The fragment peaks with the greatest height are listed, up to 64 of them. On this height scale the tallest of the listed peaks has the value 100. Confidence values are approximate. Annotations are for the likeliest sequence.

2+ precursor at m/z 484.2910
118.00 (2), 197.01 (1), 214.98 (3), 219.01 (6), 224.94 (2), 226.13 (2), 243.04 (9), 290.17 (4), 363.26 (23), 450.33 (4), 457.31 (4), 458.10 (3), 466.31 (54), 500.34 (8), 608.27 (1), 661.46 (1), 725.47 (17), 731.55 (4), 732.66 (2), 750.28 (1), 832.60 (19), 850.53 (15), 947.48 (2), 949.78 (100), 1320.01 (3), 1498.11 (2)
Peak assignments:
mz,ion
118.00,y1
219.01,y2
290.17,y3
500.34,y5
725.47,y7
363.26,y7(2+)
243.04,b2
850.53,b8
450.33,b4-H2O
661.46,b6-NH3
731.55,b7-H2O
832.60,b8-H2O
214.98,a2
732.66,b7-H2O isotope
Peptide: ELPKPIATV
Probability correct: 99%
Alternatives: nothing close
Mods: none
Chemical formula: C45H78N10O13
Monoisotopic mass: 966.5750 Da
Precursor error: -7.8 ppm
Protein: AprB (aprB, A6YCU2)
Organism: Desulfonema magnum

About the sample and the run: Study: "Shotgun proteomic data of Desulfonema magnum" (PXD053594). The sample is from Desulfonema magnum str. Montpellier. Sample details: material: cells; medium: butyrate; extract: whole-cell lysate, in-solution tryptic digest (shotgun). Peptides were produced with trypsin as the protease. The peptides were measured on Bruker Daltonics amaZon series. Fragment masses are of low resolution, good to about 0.5 m/z.